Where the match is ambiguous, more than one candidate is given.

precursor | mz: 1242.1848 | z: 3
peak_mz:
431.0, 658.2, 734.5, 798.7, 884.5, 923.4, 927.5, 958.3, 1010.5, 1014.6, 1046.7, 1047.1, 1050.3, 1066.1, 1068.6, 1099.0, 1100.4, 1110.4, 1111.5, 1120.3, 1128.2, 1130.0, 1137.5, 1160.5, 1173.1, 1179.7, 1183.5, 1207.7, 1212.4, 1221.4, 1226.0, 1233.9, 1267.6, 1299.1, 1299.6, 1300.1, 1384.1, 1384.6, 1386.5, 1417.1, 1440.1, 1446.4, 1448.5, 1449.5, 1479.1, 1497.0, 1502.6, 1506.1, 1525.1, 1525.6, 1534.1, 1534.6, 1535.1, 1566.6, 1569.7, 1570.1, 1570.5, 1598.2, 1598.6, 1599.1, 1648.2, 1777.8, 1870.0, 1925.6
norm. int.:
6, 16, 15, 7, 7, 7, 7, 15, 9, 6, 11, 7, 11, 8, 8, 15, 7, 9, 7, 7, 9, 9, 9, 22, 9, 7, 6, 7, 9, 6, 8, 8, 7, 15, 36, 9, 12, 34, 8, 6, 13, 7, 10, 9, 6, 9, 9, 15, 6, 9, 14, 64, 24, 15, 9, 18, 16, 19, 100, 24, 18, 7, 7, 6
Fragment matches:
- y18²⁺, 1050.3
- y21²⁺ +FGY, 1233.9
- y22²⁺ +M, 1299.1
- y24²⁺ +GI, 1384.1
- y24³⁺, 923.4
- y26²⁺ +DQ, 1506.1
- y27²⁺ +G, 1534.6
- y28²⁺ +A, 1570.1
- y28³⁺, 1046.7
- y29²⁺ +G, 1598.6
- y30²⁺ +V, 1648.2
- y30³⁺, 1099.0
- b4, 431.0
- b7 +VGA, 658.2
- b10 +GDQ, 958.3
- b22²⁺, 1130.0
- y27-H2O²⁺, 1525.1
- b12-H2O, 1110.4
- b15-NH3, 1446.4
- a12, 1100.4
- y12-H2O or y25²⁺, 1448.5
Peptide call: SDLDVGAGDQGIMFGYASDETENC[Carbamidomethyl]M[Oxidation]PLTHMM[Oxidation]ATK
Posterior probability: 0.40
Runners-up: SDLDVGAGDQGIMFGYASDETENC[Carbamidomethyl]M[Oxidation]PLTHM[Oxidation]MATK 0.35; SDLDVGAGDQGIMFGYASDETENC[Carbamidomethyl]MPLTHM[Oxidation]M[Oxidation]ATK 0.10
Source protein: methionine adenosyltransferase (AB1Y20_005107, A0AB34J5M7)
Protein's organism: Prymnesium parvum

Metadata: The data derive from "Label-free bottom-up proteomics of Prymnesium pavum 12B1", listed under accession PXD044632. The biological material was derived from Prymnesium parvum. Sample details: strain: 12B1; material: lyophilized cell pellet; extract: tryptic peptides (urea/SDS lysate). Digestion enzyme: trypsin. Instrument: Orbitrap Fusion; fragmentation: CID. Fragment m/z values are accurate only to about 0.5.